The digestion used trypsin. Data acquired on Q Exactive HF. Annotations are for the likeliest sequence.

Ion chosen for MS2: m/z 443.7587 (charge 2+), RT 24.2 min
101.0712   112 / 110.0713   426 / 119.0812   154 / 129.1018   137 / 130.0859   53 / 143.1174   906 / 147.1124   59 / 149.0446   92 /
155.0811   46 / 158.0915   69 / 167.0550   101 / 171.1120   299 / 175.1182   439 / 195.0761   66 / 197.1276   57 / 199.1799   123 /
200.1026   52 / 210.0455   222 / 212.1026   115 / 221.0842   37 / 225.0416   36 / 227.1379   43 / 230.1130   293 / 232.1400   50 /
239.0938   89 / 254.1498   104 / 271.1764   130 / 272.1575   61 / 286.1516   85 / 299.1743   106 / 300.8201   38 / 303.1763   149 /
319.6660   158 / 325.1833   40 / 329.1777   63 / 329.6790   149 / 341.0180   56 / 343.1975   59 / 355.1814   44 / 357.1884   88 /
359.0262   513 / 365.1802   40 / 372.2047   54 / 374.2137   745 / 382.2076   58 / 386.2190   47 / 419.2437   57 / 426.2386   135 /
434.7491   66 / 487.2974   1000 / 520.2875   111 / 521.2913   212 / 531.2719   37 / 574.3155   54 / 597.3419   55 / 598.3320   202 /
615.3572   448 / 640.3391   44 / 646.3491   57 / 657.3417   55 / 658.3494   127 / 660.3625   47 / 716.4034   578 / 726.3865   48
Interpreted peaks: y1+ +R at 175.12 | y2+ +Q at 303.18 | y3+ +A at 374.21 | y4+ +I at 487.30 | y5+ +Q at 615.36 | y6+ +T at 716.40 | b2+ +GL at 171.11 | b3+ +T at 272.16 | y1-NH3+ at 158.09 | y2-NH3+ at 286.15 | y3-NH3+ at 357.19 | y5-NH3+ at 598.33 | b3-H2O+ at 254.15 | b4-H2O+ at 382.21 | a2+ at 143.12 | precursor-H2O++ at 434.75 | internal-AQ at 200.10 | internal-TQ-H2O at 212.10 | internal-TQ at 230.11 | internal-LTQ-H2O at 325.18 | internal-LTQ at 343.20 | immonium Q at 101.07
Candidates:
  GLTQIAQR: very high
Chemical formula: C37H67N13O12 | Calculated mass: 885.5032 Da | Explained intensity: 59% | Bond coverage: 6 of 7 | Neutral mass: 885.503 Da | Order not shown by the fragments: G1-L2